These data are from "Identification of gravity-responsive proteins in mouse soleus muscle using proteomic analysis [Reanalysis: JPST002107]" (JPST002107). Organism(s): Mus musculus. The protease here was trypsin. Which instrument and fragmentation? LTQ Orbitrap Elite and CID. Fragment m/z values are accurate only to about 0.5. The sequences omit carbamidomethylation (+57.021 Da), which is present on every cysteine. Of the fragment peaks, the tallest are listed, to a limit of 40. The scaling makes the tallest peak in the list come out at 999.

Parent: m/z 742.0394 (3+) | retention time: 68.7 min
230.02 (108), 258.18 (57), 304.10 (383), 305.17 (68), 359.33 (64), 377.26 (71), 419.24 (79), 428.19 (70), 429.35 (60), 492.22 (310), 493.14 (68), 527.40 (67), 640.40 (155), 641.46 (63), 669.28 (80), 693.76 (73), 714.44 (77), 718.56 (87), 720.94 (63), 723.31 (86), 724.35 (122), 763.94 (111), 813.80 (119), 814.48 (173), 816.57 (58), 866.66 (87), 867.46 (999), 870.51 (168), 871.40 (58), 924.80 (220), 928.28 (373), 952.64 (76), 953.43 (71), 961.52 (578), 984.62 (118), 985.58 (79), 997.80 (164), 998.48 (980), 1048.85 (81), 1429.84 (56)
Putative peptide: TKFDPSLTQKDFFHLDER (confidence 90%)
Modifications: none
Molecular formula: C101H150N26O31
Calculated monoisotopic mass: 2223.0960 Da
Matched intensity: 36%
Backbone bonds with an ion: 7 of 17
Protein: Alpha-2-antiplasmin (Serpinf2, Q61247)
Species: Mus musculus
Residues whose order the peaks leave open: T1-K2, P5-L7, T8-F13, H14-L15, E17-R18
Identified fragments:
230.02 108 b2
258.18 57 none
304.10 383 y2
305.17 68 none
359.33 64 none
377.26 71 b3
419.24 79 y3
428.19 70 none
429.35 60 none
492.22 310 b4
493.14 68 b4 13C
527.40 67 none
640.40 155 none
641.46 63 none
669.28 80 y5
693.76 73 none
714.44 77 none
718.56 87 y11(2+)
720.94 63 none
723.31 86 none
724.35 122 none
763.94 111 none
813.80 119 none
814.48 173 none
816.57 58 none
866.66 87 y14(2+)
867.46 999 none
870.51 168 none
871.40 58 none
924.80 220 y15(2+)
928.28 373 none
952.64 76 none
953.43 71 none
961.52 578 none
984.62 118 none
985.58 79 none
997.80 164 none
998.48 980 y16(2+)
1048.85 81 none
1429.84 56 none